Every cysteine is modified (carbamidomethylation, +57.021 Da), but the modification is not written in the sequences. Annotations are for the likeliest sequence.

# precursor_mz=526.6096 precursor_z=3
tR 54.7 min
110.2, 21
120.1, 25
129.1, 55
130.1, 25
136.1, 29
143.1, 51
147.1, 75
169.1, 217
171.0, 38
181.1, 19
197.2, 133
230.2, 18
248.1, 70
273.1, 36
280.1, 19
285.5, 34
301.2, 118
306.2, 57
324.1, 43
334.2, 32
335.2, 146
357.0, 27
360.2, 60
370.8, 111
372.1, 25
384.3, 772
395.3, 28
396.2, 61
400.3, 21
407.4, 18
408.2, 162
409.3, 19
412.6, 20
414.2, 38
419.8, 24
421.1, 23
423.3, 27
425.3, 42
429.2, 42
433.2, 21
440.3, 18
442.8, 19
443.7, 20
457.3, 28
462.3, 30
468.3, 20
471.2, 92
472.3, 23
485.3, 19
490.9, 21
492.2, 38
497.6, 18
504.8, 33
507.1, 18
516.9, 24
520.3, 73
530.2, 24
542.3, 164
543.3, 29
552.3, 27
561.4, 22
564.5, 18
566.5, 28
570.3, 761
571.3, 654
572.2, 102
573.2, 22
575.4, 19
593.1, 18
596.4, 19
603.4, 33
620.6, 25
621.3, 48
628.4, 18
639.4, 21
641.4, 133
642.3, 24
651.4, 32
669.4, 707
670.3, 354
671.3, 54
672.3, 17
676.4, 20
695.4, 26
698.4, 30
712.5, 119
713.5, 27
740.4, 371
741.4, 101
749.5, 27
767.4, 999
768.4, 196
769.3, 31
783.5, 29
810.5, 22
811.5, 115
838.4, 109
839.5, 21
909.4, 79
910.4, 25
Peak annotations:
- 147.1: y1+
- 248.1: y2+
- 408.2: y3+
- 571.3: y4+
- 670.3: y5+
- 767.4: y6+
- 384.3: y6++
- 838.4: y7+
- 419.8: y7++
- 909.4: y8+
- 639.4: y12++
- 301.2: b2+
- 414.2: b3+
- 471.2: b4+
- 570.3: b5+
- 669.4: b6+
- 335.2: b6++
- 740.4: b7+
- 370.8: b7++
- 811.5: b8+
- 129.1: y1-H2O+
- 396.2: b3-H2O+
- 552.3: b5-H2O+
- 651.4: b6-H2O+
- 273.1: a2+
- 542.3: a5+
- 641.4: a6+
- 136.1: immonium Y
- 409.3: y3+ M+1
- 472.3: b4+ M+1
- 572.2: y4+ M+1
- 671.3: y5+ M+1
- 741.4: b7+ M+1
- 768.4: y6+ M+1
- 839.5: y7+ M+1
- 910.4: y8+ M+1
Candidate: HYLGVVAAPVYCTK
Probability: 0.99
Precursor error: -0.1 ppm
Share of listed intensity explained: 76%
Neutral mass: 1576.807 Da

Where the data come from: Species listed for the study: Rhizobium sp. Leaf68 and Sphingomonas sp. Leaf257. Protease used: trypsin. Mass spectrometer: Orbitrap Fusion. Fragmentation method: HCD. Fragment masses are of low resolution, good to about 0.5 m/z.